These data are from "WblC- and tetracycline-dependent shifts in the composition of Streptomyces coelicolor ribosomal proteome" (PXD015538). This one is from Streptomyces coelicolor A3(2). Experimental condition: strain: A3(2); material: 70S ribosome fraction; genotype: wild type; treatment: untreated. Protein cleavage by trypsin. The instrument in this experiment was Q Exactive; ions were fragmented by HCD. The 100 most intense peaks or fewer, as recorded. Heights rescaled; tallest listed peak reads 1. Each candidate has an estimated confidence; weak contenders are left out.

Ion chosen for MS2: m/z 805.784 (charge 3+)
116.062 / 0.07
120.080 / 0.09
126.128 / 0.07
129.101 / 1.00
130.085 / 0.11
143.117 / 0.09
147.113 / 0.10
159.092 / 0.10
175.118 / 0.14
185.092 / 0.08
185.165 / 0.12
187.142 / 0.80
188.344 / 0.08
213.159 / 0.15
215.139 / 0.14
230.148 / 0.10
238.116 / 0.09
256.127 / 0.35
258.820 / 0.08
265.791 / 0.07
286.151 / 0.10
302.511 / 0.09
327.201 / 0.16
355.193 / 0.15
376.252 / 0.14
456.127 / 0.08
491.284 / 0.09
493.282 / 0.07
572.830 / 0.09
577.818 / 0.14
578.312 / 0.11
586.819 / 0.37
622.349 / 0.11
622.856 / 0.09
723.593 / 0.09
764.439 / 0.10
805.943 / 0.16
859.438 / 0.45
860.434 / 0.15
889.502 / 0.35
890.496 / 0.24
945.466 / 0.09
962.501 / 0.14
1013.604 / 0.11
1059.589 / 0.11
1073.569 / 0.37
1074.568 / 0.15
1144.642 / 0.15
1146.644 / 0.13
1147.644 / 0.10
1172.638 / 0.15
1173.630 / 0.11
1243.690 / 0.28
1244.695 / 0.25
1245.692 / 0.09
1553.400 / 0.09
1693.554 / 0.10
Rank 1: TLGGIREMSKVPSAVWIVDTKK, strong, 90%
Mods: none
Explained intensity: 68%
Bond coverage: 9 of 21
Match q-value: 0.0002
Protein match: Small ribosomal subunit protein uS2 (rpsB, O31212)
Location: 148-169
Organism: Streptomyces coelicolor
Measured neutral mass: 2414.330 Da
Fragment ions: y1-H2O at 129.101, a2 at 187.142, b10 at 1073.569, b11²⁺ at 586.819, y7 at 889.502, internal PSA at 256.127, y11 at 1243.690, y11 M+1 at 1244.695, a11 at 1144.642, b10 M+1 at 1074.568, internal VPSA at 355.193, b11 at 1172.638, internal IV at 213.159, b2 at 215.139, y3 at 376.252, b11-H2O²⁺ at 577.818, y10 at 1146.644, internal IV-CO at 185.165, y11²⁺ at 622.349, y1-NH3 at 130.085, b11-NH3²⁺ at 578.312, internal RE at 286.151, y1 at 147.113, y10 M+1 at 1147.644, internal TK at 230.148, imm W at 159.092, y11²⁺ M+1 at 622.856, y4 at 491.284, internal PSA-H2O at 238.116, b9 at 945.466, y11 M+2 at 1245.692, internal PS at 185.092